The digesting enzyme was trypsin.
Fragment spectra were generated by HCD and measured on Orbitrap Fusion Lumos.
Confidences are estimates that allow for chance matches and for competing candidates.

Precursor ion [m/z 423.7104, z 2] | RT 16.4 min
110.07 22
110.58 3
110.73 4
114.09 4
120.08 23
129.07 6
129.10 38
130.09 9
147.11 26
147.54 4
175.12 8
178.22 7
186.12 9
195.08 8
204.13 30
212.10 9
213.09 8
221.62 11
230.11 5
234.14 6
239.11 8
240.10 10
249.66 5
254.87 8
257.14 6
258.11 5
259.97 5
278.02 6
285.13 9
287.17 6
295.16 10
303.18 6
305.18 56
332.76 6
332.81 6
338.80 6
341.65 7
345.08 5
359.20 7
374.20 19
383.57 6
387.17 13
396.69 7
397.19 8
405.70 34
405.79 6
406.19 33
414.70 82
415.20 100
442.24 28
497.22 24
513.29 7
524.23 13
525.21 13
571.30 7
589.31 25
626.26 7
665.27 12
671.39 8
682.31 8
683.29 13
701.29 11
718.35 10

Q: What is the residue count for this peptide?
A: It contains 7 residues.

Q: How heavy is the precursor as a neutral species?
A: M = (m/z − 1.00728) × 2 = 845.406 Da.

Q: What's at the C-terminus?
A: K, lysine.

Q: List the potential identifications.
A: QEFHTGK - confident

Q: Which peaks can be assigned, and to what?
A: {"p-NH3++": 415.20, "p-H2O++": 414.70, "y3": 305.18, "y1-H2O": 129.10, "y2": 204.13, "y4": 442.24, "y1": 147.11, "y5": 589.31, "immonium F": 120.08, "immonium H": 110.07, "b4-H2O": 524.23, "b4-NH3": 525.21, "b3-H2O": 387.17, "y4++": 221.62, "y6": 718.35, "b2-H2O": 240.10, "y5++": 295.16, "y1-NH3": 130.09, "internal FH": 285.13, "y2-H2O": 186.12, "internal HT": 239.11, "b5-NH3": 626.26, "y5-H2O": 571.30, "b6-H2O++": 341.65, "y3-H2O": 287.17, "internal FH-CO": 257.14, "a2": 230.11, "b2": 258.11}